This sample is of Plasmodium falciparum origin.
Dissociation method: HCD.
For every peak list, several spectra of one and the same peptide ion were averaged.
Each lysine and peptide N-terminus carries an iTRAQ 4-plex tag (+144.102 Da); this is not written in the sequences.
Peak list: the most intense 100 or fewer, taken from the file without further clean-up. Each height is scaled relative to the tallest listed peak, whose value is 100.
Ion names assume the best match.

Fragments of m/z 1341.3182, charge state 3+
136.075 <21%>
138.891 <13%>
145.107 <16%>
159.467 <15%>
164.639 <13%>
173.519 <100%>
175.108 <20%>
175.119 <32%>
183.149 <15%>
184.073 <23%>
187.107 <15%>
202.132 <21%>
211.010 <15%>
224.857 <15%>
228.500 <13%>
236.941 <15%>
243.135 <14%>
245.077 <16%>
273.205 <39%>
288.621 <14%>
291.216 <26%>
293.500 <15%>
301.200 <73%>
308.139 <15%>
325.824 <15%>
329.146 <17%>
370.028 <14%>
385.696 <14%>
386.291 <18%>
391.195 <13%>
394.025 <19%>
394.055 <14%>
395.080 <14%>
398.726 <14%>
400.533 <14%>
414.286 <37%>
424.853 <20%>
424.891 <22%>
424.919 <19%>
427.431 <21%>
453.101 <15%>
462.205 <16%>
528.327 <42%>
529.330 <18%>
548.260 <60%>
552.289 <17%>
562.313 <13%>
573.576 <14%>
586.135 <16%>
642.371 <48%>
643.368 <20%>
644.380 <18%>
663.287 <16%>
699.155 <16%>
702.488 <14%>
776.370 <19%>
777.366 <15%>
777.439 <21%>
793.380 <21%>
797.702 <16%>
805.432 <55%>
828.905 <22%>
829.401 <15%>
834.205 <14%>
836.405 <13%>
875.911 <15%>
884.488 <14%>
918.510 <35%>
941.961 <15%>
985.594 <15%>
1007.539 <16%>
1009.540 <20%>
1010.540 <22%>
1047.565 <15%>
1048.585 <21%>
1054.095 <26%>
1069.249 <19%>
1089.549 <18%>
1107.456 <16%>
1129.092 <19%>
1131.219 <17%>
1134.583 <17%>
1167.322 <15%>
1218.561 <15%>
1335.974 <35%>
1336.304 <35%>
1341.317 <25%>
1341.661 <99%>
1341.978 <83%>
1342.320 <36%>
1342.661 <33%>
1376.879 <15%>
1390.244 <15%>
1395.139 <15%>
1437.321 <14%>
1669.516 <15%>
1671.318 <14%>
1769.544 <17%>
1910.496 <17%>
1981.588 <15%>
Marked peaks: 136.08 = immonium Y, 145.11 = intact tag, 175.12 = y1, 202.13 = b1, 273.21 = a2, 301.20 = b2, 329.15 = int(QEA), 386.29 = a3, 391.20 = int(NYL), 414.29 = b3, 528.33 = b4, 529.33 = b4 isotope, 548.26 = y4, 642.37 = b5, 643.37 = b5 isotope, 663.29 = y5, 776.37 = y6, 777.37 = y6 isotope, 777.44 = a6, 793.38 = y11++, 805.43 = b6, 828.91 = y12++, 829.40 = y12++ isotope, 918.51 = b7, 1047.57 = b8, 1048.59 = y7, 1134.58 = b9, 1341.32 = parent+++, 1341.66 = parent+++ isotope, 1341.98 = parent+++ 2nd isotope, 1342.32 = parent+++ 3rd isotope, 1395.14 = y21++, 1671.32 = b26-H2O++
Candidate sequences:
  GVINNYLESVELEIDEFQEAMNEYKIDQMNR (99%)
Calculated mass: 4020.9329 Da; Intensity explained: 45%